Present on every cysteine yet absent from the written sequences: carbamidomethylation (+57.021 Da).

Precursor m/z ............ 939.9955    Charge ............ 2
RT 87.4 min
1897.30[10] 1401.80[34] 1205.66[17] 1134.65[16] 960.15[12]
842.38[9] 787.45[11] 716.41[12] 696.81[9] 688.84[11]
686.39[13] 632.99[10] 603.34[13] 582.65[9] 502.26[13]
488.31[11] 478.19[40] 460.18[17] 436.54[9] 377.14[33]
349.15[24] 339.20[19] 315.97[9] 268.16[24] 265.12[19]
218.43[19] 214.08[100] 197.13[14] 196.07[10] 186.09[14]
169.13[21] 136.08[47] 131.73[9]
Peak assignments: 136.08 is immonium Y; 169.13 is int PV-CO; 186.09 is a2; 196.07 is b2-H2O; 197.13 is int PV; 214.08 is b2; 265.12 is int YT; 268.16 is int PVA; 339.20 is int PVAA; 349.15 is a3; 377.14 is b3; 460.18 is b4-H2O; 478.19 is b4; 488.31 is y4; 502.26 is int PVAAY; 603.34 is y5; 716.41 is y6; 787.45 is y7; 1205.66 is y11; 1401.80 is y13
Ranked matches:
#1 (fo)-GQYTPVAAYLAIDEIVK | good, 85%
Mods: formylation on the N-terminus | Share of listed intensity explained: 77% | Bonds covered: 8 of 16 | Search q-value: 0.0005 | Neutral mass: 1877.976 Da | Order taken from the database: G1-Q2, P5-V6, A7-L10, E14-K17

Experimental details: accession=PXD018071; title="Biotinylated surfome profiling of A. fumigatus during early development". The sample was prepared from Aspergillus fumigatus CEA10. Surface proteins of Aspergillus fumigatus were labelled with Sulfo-NHS-LC-Biotin at several developmental stages (dormant conidia, swollen conidia, germlings, hyphae). Biotinylated samples were compared with non-biotinylated controls, and PBS and SDS extracts were analysed separately. The sample: strain: CEA10; extract: SDS buffer extract. Digestion of the proteins employed trypsin. Tandem mass spectra were obtained on Q Exactive HF.